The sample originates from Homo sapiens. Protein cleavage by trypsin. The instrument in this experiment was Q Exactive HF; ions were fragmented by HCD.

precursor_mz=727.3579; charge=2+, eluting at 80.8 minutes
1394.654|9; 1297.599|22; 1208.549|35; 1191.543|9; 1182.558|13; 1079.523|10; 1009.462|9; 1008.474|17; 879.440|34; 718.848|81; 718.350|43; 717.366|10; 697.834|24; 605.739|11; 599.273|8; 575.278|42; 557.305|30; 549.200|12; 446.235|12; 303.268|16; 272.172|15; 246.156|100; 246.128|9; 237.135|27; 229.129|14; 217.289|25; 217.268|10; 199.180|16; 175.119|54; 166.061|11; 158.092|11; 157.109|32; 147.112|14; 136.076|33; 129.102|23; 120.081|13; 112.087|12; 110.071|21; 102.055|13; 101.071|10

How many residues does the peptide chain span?
The peptide has 12 residues.

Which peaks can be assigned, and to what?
[(175.119, "y1"), (246.156, "y2"), (446.235, "y4"), (575.278, "y5"), (1297.599, "y11"), (879.440, "b7"), (1008.474, "b8"), (1079.523, "b9"), (1208.549, "b10"), (157.109, "y1-18"), (158.092, "y1-17"), (229.129, "y2-17"), (1182.558, "y10-18"), (237.135, "b2-17"), (1191.543, "b10-17"), (718.350, "precursor-18^2"), (718.848, "precursor-17^2"), (102.055, "immonium E"), (112.087, "immonium R-17"), (120.081, "immonium F"), (136.076, "immonium Y")]

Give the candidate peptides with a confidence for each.
RPYFTVDEAEAR [99%]

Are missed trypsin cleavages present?
No missed cleavages.

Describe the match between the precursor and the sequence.
The computed m/z is 727.3571; the error is therefore +1.0 ppm.

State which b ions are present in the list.
b7, b8, b9 and b10.